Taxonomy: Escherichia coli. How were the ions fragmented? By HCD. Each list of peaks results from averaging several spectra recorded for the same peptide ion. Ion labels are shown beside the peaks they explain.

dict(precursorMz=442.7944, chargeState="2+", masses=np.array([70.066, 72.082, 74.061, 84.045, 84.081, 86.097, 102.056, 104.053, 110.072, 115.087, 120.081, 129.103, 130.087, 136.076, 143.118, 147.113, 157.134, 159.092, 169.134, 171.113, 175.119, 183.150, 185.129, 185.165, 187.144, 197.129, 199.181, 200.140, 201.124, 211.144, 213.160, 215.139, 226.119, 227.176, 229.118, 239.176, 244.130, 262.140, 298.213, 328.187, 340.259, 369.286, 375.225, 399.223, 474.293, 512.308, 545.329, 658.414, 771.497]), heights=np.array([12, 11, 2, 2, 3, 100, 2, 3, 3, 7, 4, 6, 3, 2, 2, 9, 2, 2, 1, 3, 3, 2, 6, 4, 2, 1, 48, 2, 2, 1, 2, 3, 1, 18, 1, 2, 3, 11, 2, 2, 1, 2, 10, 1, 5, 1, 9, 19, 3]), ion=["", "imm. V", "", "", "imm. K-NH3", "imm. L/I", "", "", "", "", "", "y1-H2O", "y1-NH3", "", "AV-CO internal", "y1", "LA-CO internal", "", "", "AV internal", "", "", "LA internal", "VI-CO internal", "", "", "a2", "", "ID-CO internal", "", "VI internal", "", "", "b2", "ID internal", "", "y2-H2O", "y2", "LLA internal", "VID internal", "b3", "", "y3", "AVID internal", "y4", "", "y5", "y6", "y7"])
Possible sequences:
1. LLLAVIDK (99%)
Molecular formula: C42H77N9O11 | Matched intensity: 82% | Protein match: Holliday junction branch migration complex subunit RuvB (ruvB, P0A812)